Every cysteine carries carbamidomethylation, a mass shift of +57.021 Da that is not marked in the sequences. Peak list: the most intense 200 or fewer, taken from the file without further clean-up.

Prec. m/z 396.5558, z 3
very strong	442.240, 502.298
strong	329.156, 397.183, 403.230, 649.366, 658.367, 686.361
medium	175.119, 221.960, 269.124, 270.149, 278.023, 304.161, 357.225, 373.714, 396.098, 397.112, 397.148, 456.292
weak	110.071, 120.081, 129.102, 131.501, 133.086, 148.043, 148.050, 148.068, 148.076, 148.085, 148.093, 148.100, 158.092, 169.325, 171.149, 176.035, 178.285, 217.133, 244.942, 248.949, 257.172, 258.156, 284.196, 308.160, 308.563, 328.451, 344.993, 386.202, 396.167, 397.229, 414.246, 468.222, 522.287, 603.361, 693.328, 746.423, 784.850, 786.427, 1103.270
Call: RGDLPFVVT(fo)R [90%]
Modified residues: formylation on T9; Elemental formula: C53H86N16O15; Calculated mass: 1186.6459 Da; Precursor error: -0.2 ppm; Explained intensity: 72%; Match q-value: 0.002; Source protein: Myosin-9 (Myh9, Q8VDD5); Organism: Mus musculus; Observed mass: 1186.646 Da
Assignments:
mz,ion
120.081,immonium F
158.092,y1-NH3
175.119,y1
270.149,b5(2+)
304.161,y2
329.156,b3
373.714,y6(2+)
386.202,y3-NH3
403.230,y3
414.246,a4
442.240,b4
502.298,y4
649.366,y5
658.367,a6
686.361,b6
746.423,y6

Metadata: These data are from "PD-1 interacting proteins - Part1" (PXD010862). In terms of species, the sample is from Mus musculus. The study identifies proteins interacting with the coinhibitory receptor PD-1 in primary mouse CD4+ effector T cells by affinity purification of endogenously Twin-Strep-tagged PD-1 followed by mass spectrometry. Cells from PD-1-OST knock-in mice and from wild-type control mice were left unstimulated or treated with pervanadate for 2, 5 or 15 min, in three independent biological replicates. Conditions of this sample: material: CD4+ effector T cells; extract: Strep-Tactin affinity purification of PD-1 complexes. Digestion was done with trypsin. The instrument in this experiment was Orbitrap Fusion Lumos. Fragments with a clear isotope pattern were recalculated as singly charged ions.